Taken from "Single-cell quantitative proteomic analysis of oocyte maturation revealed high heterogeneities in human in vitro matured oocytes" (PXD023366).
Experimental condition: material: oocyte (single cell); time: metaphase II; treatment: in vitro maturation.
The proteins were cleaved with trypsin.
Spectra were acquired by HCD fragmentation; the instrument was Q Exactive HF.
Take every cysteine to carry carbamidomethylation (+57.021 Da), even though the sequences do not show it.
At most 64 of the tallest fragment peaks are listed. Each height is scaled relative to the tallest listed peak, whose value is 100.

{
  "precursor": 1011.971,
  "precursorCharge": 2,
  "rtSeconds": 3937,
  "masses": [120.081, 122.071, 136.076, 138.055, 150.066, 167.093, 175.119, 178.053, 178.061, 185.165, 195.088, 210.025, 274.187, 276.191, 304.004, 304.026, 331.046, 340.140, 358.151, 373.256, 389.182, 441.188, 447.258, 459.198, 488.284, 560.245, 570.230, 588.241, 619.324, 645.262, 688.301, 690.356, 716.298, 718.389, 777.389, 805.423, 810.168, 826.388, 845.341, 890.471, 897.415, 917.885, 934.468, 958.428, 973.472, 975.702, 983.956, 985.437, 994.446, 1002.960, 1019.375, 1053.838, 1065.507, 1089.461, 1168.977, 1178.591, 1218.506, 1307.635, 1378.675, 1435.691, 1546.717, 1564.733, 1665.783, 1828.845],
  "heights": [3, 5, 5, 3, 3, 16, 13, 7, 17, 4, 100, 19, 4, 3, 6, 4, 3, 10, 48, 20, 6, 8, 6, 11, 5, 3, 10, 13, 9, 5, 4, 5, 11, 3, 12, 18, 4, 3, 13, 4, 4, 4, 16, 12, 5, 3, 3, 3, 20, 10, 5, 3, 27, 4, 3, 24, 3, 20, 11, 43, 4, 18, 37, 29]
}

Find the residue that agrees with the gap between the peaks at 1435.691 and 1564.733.
The interval measures 129.042 and matches glutamate (E), residue mass 129.043.

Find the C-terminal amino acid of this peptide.
Arginine [R].

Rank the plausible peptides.
GHYTEGAELMESVMDVVR
Estimated probability: 0.99
Close rivals: none found

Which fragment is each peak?
175.119 -> y1; 274.187 -> y2; 373.256 -> y3; 488.284 -> y4; 619.324 -> y5; 718.389 -> y6; 805.423 -> y7; 934.468 -> y8; 1065.507 -> y9; 1178.591 -> y10; 1307.635 -> y11; 1378.675 -> y12; 1435.691 -> y13; 1564.733 -> y14; 1665.783 -> y15; 1828.845 -> y16; 195.088 -> b2; 358.151 -> b3; 459.198 -> b4; 588.241 -> b5; 645.262 -> b6; 716.298 -> b7; 845.341 -> b8; 958.428 -> b9; 1089.461 -> b10; 1218.506 -> b11; 1546.717 -> y14-H2O; 340.140 -> b3-H2O; 441.188 -> b4-H2O; 570.230 -> b5-H2O; 167.093 -> a2; 560.245 -> a5; 688.301 -> a7; 1002.960 -> precursor-H2O^2; 136.076 -> imm Y